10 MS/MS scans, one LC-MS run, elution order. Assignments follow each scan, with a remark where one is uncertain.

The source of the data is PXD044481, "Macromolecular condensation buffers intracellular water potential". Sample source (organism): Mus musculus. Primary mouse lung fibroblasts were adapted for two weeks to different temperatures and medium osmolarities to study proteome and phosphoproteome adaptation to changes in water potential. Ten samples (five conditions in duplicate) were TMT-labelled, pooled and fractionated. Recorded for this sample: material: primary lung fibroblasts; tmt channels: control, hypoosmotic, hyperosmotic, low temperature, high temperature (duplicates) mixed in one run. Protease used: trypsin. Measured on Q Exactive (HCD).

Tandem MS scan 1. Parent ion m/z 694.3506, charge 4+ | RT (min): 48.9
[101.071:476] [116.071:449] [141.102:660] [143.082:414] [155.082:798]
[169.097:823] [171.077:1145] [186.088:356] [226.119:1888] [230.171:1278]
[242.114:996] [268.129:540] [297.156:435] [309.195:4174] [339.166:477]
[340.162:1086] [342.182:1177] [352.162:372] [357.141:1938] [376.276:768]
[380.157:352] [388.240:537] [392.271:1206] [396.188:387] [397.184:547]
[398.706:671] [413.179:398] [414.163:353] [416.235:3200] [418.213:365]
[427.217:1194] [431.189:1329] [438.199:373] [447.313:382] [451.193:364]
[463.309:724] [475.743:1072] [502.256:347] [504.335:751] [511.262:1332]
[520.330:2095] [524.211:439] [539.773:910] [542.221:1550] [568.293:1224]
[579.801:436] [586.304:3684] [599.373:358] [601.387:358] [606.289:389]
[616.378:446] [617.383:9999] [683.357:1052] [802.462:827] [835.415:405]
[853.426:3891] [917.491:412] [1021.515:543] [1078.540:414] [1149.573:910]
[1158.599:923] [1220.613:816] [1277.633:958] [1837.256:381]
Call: not identified

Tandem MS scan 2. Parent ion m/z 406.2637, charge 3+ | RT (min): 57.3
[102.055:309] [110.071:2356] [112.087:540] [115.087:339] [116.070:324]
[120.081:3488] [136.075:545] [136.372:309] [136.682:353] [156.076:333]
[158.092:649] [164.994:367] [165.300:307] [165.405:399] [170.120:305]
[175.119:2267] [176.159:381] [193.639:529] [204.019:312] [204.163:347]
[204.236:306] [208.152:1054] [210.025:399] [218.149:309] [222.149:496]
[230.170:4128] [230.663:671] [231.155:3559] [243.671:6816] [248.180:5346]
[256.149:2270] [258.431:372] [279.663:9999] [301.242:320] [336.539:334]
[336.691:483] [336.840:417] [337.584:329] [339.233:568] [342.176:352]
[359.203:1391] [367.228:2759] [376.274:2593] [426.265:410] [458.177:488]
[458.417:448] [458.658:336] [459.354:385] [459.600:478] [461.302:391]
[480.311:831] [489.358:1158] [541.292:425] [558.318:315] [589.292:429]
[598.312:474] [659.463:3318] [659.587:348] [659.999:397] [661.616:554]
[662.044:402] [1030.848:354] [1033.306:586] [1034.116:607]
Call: no peptide assigned

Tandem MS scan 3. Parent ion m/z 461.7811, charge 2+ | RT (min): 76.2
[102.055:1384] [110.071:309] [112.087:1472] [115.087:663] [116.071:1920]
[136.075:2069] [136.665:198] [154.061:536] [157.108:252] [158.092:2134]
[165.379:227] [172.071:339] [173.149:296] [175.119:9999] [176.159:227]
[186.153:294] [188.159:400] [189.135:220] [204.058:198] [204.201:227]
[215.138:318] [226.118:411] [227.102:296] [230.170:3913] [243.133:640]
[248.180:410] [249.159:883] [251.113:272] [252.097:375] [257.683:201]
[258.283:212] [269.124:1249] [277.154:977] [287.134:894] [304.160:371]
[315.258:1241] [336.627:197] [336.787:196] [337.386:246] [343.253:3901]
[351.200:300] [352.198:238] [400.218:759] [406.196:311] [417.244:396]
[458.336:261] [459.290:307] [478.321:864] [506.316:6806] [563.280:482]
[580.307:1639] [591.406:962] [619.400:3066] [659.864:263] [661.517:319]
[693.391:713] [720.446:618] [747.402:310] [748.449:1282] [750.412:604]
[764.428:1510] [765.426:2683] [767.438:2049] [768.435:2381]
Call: unknown

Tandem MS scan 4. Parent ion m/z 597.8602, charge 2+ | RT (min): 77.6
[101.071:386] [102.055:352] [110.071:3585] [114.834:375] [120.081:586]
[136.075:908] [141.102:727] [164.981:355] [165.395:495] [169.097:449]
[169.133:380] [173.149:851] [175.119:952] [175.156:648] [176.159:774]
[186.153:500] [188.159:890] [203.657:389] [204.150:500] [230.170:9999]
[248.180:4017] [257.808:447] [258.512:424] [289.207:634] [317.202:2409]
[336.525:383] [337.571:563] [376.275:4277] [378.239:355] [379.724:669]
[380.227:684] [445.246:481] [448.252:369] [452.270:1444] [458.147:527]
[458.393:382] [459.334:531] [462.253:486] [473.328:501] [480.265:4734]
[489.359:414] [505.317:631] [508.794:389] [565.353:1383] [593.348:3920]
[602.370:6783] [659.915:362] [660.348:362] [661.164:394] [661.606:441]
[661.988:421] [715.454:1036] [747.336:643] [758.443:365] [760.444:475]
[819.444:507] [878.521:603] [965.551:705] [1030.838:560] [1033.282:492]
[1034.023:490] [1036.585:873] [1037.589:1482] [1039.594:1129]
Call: unidentified

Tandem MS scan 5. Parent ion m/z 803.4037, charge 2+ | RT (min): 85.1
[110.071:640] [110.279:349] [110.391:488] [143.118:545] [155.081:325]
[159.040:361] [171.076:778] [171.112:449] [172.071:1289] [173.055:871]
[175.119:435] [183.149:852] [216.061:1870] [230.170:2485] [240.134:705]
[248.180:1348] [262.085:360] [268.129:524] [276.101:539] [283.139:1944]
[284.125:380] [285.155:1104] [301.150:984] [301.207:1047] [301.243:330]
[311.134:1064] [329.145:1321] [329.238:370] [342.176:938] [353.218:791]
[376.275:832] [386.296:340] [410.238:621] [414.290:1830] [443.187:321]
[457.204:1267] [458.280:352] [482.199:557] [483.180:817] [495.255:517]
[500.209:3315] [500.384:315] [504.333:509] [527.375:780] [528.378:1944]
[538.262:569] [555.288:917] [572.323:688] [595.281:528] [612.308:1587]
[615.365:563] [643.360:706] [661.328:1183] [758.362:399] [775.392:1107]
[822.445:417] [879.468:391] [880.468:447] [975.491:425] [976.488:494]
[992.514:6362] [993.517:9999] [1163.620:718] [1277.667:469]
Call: unassigned

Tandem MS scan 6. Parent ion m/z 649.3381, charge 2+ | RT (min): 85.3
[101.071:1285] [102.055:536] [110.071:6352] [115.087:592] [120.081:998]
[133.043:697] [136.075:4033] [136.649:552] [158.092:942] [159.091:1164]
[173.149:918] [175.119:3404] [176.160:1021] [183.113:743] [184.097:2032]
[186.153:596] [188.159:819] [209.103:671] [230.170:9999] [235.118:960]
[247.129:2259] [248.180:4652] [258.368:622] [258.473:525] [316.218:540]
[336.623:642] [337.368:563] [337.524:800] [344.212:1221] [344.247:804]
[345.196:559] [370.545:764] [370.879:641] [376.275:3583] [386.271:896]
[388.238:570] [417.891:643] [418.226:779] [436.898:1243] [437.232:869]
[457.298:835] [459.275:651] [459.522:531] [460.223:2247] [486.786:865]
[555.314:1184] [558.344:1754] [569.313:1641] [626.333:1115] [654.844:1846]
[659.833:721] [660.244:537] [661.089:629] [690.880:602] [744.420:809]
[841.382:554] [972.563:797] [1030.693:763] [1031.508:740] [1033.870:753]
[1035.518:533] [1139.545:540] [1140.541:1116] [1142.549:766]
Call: [+229.1629]-NITWYSER, 0.65
Ions assigned: 175.12 (y1), 841.38 (y6), 344.21 (b1), 457.30 (b2), 558.34 (b3), 744.42 (b4), 158.09 (y1-NH3), 316.22 (a1), 102.06 (imm. E), 136.08 (imm. Y), 159.09 (imm. W), 230.17 (cleaved tag)

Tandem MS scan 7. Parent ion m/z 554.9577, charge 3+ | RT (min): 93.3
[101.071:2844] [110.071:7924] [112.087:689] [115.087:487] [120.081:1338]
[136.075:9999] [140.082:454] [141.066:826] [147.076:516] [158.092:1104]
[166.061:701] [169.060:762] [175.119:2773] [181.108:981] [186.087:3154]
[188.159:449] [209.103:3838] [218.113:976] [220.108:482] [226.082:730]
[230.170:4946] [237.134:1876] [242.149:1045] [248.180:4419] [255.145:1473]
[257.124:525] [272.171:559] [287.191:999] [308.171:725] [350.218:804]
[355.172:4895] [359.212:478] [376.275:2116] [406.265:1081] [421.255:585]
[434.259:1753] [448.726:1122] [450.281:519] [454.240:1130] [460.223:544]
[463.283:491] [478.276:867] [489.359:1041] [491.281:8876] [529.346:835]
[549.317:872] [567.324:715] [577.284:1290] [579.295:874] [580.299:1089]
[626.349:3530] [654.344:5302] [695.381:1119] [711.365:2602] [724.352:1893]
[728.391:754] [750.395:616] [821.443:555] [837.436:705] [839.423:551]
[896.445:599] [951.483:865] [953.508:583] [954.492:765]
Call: unidentified

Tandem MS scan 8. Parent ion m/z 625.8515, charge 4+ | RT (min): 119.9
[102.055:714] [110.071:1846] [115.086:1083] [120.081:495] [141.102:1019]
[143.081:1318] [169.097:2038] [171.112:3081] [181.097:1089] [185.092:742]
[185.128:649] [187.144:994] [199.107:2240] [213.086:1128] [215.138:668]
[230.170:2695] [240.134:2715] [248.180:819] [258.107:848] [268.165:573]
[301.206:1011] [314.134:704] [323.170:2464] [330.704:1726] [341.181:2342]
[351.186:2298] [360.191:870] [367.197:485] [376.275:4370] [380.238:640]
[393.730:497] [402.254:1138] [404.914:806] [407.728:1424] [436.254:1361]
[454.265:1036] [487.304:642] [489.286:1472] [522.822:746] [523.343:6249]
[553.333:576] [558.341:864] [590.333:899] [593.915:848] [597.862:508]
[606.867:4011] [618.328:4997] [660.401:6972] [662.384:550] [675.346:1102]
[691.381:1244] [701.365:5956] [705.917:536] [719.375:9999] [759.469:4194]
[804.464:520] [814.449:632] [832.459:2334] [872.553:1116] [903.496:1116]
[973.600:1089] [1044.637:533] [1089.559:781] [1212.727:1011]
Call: none found

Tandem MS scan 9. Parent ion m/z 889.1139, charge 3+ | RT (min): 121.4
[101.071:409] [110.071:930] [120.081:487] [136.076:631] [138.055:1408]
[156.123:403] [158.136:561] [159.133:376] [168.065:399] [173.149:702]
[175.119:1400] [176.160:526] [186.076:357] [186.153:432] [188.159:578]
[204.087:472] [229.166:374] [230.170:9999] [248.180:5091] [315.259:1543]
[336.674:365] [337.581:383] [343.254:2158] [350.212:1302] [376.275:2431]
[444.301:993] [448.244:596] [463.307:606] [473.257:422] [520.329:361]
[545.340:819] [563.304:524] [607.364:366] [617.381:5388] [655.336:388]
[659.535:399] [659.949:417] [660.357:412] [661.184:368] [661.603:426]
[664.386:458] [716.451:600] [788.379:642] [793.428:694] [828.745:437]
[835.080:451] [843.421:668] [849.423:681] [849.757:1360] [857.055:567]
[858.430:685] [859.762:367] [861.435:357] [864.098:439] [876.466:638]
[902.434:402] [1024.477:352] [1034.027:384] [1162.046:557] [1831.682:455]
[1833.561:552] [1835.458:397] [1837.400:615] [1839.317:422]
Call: none found

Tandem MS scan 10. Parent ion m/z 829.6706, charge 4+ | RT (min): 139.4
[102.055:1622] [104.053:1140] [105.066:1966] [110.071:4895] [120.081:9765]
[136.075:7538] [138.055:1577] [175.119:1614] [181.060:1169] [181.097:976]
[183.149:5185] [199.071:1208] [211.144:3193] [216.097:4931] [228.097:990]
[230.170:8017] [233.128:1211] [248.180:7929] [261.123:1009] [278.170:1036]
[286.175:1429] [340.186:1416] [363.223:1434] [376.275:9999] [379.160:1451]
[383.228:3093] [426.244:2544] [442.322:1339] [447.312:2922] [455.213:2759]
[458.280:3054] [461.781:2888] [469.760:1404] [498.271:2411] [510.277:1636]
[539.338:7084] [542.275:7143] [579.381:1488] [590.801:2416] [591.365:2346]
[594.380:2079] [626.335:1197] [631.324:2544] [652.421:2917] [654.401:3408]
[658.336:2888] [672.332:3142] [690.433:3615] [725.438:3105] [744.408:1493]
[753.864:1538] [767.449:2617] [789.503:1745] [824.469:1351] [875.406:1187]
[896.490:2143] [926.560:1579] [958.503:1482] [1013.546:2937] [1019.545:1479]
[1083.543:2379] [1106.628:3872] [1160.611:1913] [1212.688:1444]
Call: unidentified